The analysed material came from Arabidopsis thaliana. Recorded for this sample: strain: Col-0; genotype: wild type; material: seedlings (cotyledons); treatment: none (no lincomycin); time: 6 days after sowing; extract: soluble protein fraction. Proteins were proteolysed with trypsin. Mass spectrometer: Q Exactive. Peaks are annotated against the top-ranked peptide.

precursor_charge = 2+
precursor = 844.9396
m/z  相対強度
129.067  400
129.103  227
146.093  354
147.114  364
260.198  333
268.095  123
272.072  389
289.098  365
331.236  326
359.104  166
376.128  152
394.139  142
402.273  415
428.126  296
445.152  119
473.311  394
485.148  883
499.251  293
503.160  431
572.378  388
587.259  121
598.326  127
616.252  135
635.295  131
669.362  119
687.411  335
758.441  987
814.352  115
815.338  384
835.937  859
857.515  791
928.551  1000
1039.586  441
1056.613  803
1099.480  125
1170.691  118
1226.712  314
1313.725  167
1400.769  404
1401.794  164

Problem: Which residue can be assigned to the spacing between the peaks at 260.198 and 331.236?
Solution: Gap: 71.038 | Match: alanine (A) | Residue mass: 71.037

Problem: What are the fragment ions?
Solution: y1 at 147.114; y2 at 260.198; y3 at 331.236; y4 at 402.273; y5 at 473.311; y6 at 572.378; y7 at 687.411; y8 at 758.441; y9 at 857.515; y10 at 928.551; y11 at 1056.613; y13 at 1226.712; y15 at 1400.769; b2 at 289.098; b3 at 376.128; y1-H2O at 129.103; y11-NH3 at 1039.586; b2-NH3 at 272.072; b3-NH3 at 359.104; b4-H2O at 445.152; b5-NH3 at 503.160; b8-H2O at 814.352; b8-NH3 at 815.338; b11-H2O at 1099.480; precursor-H2O++ at 835.937

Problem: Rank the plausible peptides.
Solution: QC[Carbamidomethyl]SSGLQAVADVAAAIK, confident

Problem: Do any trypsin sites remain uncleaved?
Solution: Missed cleavages: none.